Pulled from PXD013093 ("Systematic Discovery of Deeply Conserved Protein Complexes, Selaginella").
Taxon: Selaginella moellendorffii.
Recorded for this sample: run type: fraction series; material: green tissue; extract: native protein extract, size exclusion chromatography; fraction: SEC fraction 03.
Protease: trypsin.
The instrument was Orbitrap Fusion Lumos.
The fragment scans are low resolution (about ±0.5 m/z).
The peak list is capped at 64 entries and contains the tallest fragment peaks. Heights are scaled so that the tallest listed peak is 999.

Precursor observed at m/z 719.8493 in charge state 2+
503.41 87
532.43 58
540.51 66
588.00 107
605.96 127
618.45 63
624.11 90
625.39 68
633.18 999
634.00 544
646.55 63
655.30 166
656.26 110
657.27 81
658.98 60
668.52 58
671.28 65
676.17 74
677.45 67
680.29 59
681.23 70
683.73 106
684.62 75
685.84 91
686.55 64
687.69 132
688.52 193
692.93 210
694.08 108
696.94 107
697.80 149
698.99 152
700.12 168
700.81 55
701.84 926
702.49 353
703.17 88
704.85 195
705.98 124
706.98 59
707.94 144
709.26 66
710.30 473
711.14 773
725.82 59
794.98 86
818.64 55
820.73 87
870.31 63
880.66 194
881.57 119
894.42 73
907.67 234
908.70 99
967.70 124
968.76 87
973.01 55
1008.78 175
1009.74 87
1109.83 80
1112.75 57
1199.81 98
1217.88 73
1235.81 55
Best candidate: LDTTTSTTDDAIGK, 99%
Mods: none; Precursor error: +0.4 ppm; Source protein: Uncharacterized protein (SELMODRAFT_443333, D8S0I6); Protein positions: 945-958
Peak assignments:
503.41 y5+
618.45 y6+ +D
907.67 y9+ +STT
605.96 y12++ +TTT
532.43 b5+
711.14 precursor-H2O++
908.70 y9+ isotope